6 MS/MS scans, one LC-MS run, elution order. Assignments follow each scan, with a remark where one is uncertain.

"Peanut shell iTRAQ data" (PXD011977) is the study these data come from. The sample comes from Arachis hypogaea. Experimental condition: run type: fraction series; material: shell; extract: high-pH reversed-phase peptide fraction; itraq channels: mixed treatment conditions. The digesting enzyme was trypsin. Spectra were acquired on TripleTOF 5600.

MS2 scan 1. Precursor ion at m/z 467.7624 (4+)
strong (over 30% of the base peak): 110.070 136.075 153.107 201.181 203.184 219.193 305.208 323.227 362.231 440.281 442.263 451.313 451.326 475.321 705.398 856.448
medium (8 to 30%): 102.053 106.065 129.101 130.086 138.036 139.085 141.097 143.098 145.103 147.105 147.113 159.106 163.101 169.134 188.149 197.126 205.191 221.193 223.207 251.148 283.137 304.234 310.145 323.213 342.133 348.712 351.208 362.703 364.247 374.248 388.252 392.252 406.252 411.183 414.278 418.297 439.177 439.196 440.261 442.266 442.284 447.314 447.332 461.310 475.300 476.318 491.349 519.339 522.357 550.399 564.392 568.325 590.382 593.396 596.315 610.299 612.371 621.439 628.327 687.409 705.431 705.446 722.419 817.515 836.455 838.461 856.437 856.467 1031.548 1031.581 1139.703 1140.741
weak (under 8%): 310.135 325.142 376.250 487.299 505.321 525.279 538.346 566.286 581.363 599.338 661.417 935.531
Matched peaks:
451.31  y1
522.36  y2
593.40  y3
1031.58  y7
406.25  b1
519.34  b2
590.38  b3
705.40  b4
836.46  b5
505.32  y2-17
687.41  b4-18
491.35  a2
Proposed peptides:
1. [iTRAQ8plex]-TLADMPPDEAAK[iTRAQ8plex] via the M+1 peak [0.85]
2. other [0.15]

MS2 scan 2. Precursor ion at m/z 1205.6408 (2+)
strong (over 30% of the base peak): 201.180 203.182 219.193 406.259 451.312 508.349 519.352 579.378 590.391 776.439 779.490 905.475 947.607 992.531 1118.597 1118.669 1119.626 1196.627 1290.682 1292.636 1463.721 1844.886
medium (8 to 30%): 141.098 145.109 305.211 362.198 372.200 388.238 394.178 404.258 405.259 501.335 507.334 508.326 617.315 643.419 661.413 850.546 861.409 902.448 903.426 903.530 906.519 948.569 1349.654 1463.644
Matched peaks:
451.31  y1
508.35  y2
579.38  y3
779.49  y5
850.55  y6
1118.67  y9
1290.68  y11
406.26  b1
519.35  b2
590.39  b3
661.41  b4
776.44  b5
905.48  b6
992.53  b7
1292.64  b10
1349.65  b11
1463.72  b12
902.45  y16-17(2+)
501.34  b2-18
643.42  b4-18
1196.63  prec-18(2+)
305.21  tag ion
Proposed peptides:
1. [iTRAQ8plex]-TLAADESQGN[Deamidated]GNPASLAGK[iTRAQ8plex] [0.99]

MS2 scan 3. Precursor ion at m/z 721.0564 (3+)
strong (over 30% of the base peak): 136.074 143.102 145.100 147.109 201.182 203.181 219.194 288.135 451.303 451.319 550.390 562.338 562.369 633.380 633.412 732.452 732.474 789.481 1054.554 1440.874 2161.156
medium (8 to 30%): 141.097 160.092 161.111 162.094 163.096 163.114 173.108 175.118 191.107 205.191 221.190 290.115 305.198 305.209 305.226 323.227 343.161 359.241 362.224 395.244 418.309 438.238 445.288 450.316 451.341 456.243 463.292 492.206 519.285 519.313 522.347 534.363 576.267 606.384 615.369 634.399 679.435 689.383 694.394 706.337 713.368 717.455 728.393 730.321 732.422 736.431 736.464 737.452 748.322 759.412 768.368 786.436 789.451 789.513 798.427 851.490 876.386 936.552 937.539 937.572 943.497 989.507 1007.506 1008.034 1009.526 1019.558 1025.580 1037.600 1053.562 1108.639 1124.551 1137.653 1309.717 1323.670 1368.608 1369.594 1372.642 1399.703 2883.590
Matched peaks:
451.32  y1
550.39  y2
679.44  y3
736.46  y4
851.49  y5
463.29  b2
732.45  b5
789.48  b6
936.55  b7
1037.60  b8
1108.64  b9
534.36  a3
Proposed peptides:
1. [iTRAQ8plex]-GTVAVGFTAN[Deamidated]SDGEVK[iTRAQ8plex] [0.90]
2. [iTRAQ8plex]-GTVAVGFTANSDGEVK[iTRAQ8plex] via the M+1 peak [0.05]

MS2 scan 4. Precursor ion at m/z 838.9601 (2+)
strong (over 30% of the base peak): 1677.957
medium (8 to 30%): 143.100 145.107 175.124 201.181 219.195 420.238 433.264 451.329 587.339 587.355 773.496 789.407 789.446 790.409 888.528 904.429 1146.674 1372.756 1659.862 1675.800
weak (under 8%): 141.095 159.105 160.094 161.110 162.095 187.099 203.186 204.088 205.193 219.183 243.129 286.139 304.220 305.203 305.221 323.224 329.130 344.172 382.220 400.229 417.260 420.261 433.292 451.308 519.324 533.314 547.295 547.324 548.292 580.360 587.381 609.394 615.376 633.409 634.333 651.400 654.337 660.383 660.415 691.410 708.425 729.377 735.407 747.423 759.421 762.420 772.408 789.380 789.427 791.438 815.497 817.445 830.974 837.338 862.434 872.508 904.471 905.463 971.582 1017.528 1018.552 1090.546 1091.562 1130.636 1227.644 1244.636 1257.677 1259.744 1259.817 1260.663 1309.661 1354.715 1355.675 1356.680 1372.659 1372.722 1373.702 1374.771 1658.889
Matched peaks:
587.36  y5
789.41  y7
904.43  y8
1017.53  y9
1244.64  y11
433.26  b1
547.32  b2
773.50  b4
1260.66  b9
1227.64  y11-17
519.32  a2
Proposed peptides:
1. [iTRAQ8plex]-QNLIN[Deamidated]SDGIIER [0.65]
2. other [0.35]

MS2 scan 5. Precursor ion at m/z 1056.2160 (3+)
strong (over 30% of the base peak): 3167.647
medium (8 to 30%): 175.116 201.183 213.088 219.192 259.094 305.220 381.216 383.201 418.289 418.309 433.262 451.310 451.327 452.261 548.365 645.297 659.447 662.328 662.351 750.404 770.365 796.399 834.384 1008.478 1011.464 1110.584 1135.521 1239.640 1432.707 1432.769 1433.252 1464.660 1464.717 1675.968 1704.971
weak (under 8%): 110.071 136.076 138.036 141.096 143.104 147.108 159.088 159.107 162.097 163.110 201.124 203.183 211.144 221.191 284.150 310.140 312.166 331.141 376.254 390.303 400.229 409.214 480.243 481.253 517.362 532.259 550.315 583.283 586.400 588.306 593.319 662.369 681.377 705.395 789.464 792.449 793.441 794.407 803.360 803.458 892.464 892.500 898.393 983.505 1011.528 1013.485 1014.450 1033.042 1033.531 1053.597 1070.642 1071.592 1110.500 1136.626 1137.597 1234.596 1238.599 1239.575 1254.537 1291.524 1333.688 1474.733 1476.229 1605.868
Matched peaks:
175.12  y1
1135.52  y9
1234.60  y10
1333.69  y11
376.25  b1
550.32  b3
1011.46  b7
1238.60  b9
1432.71  b11
750.40  y13-18(2+)
110.07  H immonium
136.08  Y immonium
Proposed peptides:
1. [iTRAQ8plex]-ASSMDSQVQPPDVAIVVPMDGFHLYR via the M+3 peak [0.70]
2. other [0.30]

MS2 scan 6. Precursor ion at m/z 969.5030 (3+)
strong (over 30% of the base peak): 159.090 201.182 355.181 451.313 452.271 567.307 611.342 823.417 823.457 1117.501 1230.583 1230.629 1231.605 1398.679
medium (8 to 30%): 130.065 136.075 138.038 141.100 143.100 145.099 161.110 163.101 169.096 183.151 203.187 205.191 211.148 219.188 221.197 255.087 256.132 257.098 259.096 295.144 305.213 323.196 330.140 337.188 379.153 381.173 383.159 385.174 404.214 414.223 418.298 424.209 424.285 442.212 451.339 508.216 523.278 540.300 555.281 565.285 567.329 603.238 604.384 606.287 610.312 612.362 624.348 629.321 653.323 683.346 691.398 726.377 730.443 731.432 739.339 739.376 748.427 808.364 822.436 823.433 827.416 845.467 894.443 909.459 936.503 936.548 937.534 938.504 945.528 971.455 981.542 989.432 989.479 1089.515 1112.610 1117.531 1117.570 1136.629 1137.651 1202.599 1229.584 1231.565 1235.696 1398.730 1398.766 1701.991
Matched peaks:
451.31  y1
611.34  y2
726.38  y3
823.43  y4
936.50  y5
1136.63  y7
1235.70  y8
567.31  b2
1117.50  b7
1230.58  b8
1398.68  b10
355.18  y3-17(2+)
808.36  b5-18
971.46  b6-18
424.29  a1
1089.52  a7
1202.60  a8
136.08  Y immonium
159.09  W immonium
305.21  tag ion
Proposed peptides:
1. [iTRAQ8plex]-FN[Deamidated]GN[Deamidated]SYQLPAWSVSILPDC[Carbamidomethyl]K[iTRAQ8plex] [0.98]